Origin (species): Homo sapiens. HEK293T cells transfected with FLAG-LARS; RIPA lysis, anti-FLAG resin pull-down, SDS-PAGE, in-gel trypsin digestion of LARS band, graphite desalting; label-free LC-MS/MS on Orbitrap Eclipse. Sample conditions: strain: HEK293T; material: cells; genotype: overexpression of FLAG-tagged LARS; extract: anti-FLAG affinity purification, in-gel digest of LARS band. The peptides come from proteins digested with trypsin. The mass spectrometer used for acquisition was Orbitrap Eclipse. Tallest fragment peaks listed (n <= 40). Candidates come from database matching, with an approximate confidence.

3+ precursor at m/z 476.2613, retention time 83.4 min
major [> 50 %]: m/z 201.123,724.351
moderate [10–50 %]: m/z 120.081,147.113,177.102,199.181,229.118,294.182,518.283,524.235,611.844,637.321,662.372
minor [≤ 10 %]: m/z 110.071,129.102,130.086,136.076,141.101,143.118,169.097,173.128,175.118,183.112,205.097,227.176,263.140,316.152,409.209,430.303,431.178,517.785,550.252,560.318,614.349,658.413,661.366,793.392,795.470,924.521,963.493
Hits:
1. GFGIQEHIDLGIK: high
Monoisotopic mass: 1425.7616 Da | From protein: Large ribosomal subunit protein uL5 (RPL11, P62913) | Residues: 106-118 | Species: Homo sapiens | Measured neutral mass: 1425.762 Da | Cleavage: one end was not made by the enzyme
Marked peaks: 110.071 is imm H, 120.081 is imm F, 129.102 is y1-18, 130.086 is y1-17, 147.113 is y1, 177.102 is a2, 205.097 is b2, 430.303 is y4, 517.785 is y9-18(2+), 518.283 is y9-17(2+), 611.844 is y11(2+), 658.413 is y6, 795.470 is y7, 924.521 is y8